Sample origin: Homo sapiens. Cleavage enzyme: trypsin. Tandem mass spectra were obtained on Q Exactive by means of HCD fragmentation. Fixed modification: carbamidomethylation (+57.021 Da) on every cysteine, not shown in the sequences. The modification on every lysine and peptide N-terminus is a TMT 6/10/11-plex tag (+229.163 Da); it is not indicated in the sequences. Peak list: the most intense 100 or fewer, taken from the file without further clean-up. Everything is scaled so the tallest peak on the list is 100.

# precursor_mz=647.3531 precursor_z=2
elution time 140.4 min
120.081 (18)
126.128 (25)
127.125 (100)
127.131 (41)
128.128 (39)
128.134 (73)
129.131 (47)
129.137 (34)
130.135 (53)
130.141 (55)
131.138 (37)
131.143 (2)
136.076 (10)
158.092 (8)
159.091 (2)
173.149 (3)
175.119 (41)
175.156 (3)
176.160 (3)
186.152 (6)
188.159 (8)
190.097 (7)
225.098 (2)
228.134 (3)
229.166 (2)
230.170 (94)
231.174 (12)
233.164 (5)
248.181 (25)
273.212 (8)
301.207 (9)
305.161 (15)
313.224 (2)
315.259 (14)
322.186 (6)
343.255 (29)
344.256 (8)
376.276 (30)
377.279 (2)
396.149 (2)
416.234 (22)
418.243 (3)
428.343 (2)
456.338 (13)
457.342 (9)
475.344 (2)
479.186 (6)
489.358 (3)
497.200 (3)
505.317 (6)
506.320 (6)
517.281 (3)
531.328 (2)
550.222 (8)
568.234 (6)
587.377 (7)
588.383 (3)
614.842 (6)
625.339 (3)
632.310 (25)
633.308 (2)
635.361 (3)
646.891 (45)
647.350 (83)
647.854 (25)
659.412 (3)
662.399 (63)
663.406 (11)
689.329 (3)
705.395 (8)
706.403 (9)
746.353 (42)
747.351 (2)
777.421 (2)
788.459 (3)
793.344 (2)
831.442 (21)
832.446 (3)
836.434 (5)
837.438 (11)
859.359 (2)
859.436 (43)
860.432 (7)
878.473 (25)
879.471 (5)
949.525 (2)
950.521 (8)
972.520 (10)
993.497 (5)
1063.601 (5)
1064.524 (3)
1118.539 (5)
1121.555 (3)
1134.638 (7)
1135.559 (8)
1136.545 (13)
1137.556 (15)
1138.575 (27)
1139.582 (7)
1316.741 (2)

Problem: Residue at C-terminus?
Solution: It is arginine (R).

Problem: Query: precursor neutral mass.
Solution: 1292.692 Da, obtained as 2 × (m/z − 1.00728).

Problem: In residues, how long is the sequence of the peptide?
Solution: The peptide has 10 residues.

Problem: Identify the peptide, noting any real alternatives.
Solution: ADTDGGLIFR (confident, 99%)

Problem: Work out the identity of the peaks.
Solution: y1 +R at 175.119; y2 +F at 322.186; y6 at 662.399; y7 +D at 777.421; y8 +T at 878.473; y9 +D at 993.497; b1 +A at 301.207; b2 +D at 416.234; b3 +T at 517.281; b4 +D at 632.310; b5 +G at 689.329; b6 +G at 746.353; b7 +L at 859.436; b8 +I at 972.520; y1-17 at 158.092; y2-17 at 305.161; y3-17 at 418.243; y4-17 at 531.328; a1 at 273.212; a7 at 831.442; p^2 at 647.350; int. GGL at 228.134; imm(F) at 120.081; tag ion at 230.170; reporter ion at 126.128; reporter ion at 127.125; reporter ion at 127.131; reporter ion at 128.128; reporter ion at 128.134; reporter ion at 129.131; reporter ion at 129.137; reporter ion at 130.135; reporter ion at 130.141; reporter ion at 131.138; reporter ion at 131.143; tag ion isotope at 231.174; b4 isotope at 633.308; p^2 isotope at 647.854; y6 isotope at 663.406; b6 isotope at 747.351; a7 isotope at 832.446; b7 isotope at 860.432; y8 isotope at 879.471

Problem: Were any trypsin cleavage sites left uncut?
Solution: No.

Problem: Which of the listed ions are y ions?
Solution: y1, y2, y6, y7, y8 and y9.

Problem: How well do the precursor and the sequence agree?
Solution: The calculated m/z equals 647.3537; accordingly, the error equals -0.9 ppm.